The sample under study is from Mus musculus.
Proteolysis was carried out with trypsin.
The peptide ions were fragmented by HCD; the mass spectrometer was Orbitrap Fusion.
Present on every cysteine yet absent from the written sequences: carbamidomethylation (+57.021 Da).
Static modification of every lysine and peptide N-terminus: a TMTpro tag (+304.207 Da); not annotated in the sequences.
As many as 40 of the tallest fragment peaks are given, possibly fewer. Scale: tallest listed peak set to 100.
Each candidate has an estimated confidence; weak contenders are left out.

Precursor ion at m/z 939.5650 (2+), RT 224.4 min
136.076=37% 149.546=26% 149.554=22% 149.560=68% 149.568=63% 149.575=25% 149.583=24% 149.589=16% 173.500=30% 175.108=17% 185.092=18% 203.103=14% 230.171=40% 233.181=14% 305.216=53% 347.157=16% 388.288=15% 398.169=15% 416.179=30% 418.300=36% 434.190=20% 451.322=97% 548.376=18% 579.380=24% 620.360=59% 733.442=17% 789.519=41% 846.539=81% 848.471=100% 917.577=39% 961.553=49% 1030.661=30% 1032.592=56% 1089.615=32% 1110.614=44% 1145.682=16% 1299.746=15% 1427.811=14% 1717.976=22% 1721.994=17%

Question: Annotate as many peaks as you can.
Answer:
| m/z | ion |
|---|---|
| 848.471 | b5 |
| 451.322 | y1 |
| 846.539 | y5 |
| 620.360 | b3 |
| 1032.592 | b7 |
| 305.216 | cleaved tag |
| 961.553 | b6 |
| 789.519 | y4 |
| 917.577 | y6 |
| 418.300 | b1 |
| 1089.615 | b8 |
| 1030.661 | y7 |
| 579.380 | y2 |
| 733.442 | b4 |
| 1145.682 | y8 |
| 1299.746 | b10 |
| 1427.811 | b11 |

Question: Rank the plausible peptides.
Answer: LSDIDLAGPLQK, probability 0.99

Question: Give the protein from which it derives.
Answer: Condensin complex subunit 1 (Ncapd2, Q8K2Z4), residues 441 to 452.

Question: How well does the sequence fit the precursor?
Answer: Expected m/z 939.5632; deviation +1.9 ppm.

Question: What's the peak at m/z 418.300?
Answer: The signal at m/z 418.300 corresponds to b1, namely the first residue (L), charge 1+.